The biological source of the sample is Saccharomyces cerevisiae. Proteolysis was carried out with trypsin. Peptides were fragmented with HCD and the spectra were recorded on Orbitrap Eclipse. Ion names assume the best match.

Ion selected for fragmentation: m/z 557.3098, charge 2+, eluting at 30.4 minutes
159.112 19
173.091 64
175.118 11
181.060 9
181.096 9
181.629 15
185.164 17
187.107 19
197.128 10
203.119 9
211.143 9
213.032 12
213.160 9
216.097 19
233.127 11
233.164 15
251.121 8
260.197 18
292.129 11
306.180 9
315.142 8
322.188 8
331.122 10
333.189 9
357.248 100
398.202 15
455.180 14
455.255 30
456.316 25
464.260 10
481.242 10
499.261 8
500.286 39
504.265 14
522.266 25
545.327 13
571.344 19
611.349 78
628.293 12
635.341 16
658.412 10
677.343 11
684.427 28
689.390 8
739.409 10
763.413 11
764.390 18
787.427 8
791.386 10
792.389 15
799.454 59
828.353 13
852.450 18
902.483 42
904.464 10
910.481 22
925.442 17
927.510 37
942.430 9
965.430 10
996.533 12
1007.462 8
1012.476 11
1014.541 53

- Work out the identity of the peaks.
  159.112 a2, 187.107 b2, 260.197 y2, 331.122 int(SQD), 357.248 y3, 455.255 y8-H2O^2+, 456.316 y4, 464.260 y8^2+, 499.261 y9-NH3^2+, 571.344 y5, 684.427 y6, 799.454 y7, 910.481 y8-NH3, 927.510 y8, 996.533 y9-H2O, 1014.541 y9

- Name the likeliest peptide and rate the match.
  VSQDLDVPLK
Conf.: confident, 99%

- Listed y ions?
  y2, y3, y4, y5, y6, y7, y8 and y9.

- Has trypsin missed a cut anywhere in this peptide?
  No, none.